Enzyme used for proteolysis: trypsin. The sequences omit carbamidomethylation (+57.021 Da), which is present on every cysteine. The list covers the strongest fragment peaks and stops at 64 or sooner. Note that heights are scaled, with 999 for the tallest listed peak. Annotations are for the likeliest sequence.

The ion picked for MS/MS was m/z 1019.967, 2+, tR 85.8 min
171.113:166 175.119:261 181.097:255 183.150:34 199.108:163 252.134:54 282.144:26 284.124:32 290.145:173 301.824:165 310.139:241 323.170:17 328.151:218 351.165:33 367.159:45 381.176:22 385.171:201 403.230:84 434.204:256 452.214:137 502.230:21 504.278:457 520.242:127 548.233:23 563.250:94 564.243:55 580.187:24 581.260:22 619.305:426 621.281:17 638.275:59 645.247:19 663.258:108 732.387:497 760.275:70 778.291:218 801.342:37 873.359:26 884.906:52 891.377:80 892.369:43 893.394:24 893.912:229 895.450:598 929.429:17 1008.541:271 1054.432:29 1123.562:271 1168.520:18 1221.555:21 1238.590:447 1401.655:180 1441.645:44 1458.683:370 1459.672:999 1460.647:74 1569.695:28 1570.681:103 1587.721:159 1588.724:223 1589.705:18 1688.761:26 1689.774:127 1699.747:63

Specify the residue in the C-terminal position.
Arginine (R).

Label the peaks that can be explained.
171.113 int(PT-CO); 175.119 y1; 181.097 int(PT-H2O); 199.108 int(PT); 290.145 y2; 310.139 int(PTE-H2O); 323.170 a4; 328.151 int(PTE); 351.165 b4; 385.171 int(PTEG); 403.230 y3; 434.204 b5-H2O; 452.214 b5; 504.278 y4; 548.233 int(PTEGY); 563.250 b6-H2O; 581.260 b6; 619.305 y5; 638.275 b7; 663.258 int(PTEGYD); 732.387 y6; 801.342 b8; 884.906 y15-NH3++; 895.450 y7; 1008.541 y8; 1123.562 y9; 1221.555 y10-NH3; 1238.590 y10; 1401.655 y11; 1441.645 y12-NH3; 1458.683 y12; 1569.695 y13-H2O; 1570.681 y13-NH3; 1587.721 y13; 1588.724 y13 isotope; 1688.761 y14

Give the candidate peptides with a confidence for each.
* [Gln->pyro-Glu]-QAAPTEGYDDLYLDTIDR, near certain

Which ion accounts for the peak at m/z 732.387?
m/z 732.387 is y6: the last 6 residues (LDTIDR), charge 1+.

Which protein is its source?
Uncharacterized protein (SMACR_07064, A0A8S9A0S4), residues 92 to 109.

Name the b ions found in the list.
b4, b5, b6, b7 and b8.